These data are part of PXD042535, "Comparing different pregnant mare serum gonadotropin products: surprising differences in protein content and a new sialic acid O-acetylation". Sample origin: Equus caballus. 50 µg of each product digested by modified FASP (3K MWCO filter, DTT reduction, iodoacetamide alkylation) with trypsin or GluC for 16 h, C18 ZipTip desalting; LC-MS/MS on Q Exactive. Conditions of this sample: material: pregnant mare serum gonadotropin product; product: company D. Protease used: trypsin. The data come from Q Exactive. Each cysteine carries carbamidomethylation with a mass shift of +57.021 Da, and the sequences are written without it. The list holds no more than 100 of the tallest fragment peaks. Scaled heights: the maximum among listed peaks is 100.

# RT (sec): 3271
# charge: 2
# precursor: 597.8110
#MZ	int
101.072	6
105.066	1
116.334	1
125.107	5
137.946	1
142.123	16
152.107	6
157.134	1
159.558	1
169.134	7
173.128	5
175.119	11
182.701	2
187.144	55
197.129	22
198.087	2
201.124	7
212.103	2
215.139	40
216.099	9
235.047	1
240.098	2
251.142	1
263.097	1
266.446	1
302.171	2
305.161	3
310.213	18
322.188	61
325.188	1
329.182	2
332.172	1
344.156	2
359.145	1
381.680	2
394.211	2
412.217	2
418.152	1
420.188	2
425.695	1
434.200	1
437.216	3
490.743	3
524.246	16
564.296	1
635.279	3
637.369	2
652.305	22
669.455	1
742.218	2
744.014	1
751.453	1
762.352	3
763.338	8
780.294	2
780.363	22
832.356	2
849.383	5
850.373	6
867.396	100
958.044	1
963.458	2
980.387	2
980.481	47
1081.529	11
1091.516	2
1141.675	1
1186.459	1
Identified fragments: 175.119 y1 +R; 322.188 y2 +F; 437.216 y3 +D; 524.246 y4 +S; 652.305 y5 +Q; 780.363 y6 +Q; 867.396 y7 +S; 434.200 y7^2; 980.481 y8 +I; 490.743 y8^2; 1081.529 y9 +T; 215.139 b2 +LT; 305.161 y2-NH3; 420.188 y3-NH3; 635.279 y5-NH3; 762.352 y6-H2O; 763.338 y6-NH3; 381.680 y6-H2O^2; 849.383 y7-H2O; 850.373 y7-NH3; 963.458 y8-NH3; 197.129 b2-H2O; 310.213 b3-H2O; 187.144 a2; 173.128 int(IS-CO); 198.087 int(SQ-H2O); 201.124 int(IS); 216.099 int(SQ); 302.171 int(TIS); 329.182 int(ISQ); 344.156 int(SQQ); 101.072 imm(Q)
Rank 1: LTISQQSDFR, 99%
PTMs: none; Chemical formula: C51H83N15O18; Calculated monoisotopic mass: 1193.6041 Da; Intensity explained: 86%; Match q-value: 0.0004; Species: Equus caballus; Order not shown by the fragments: none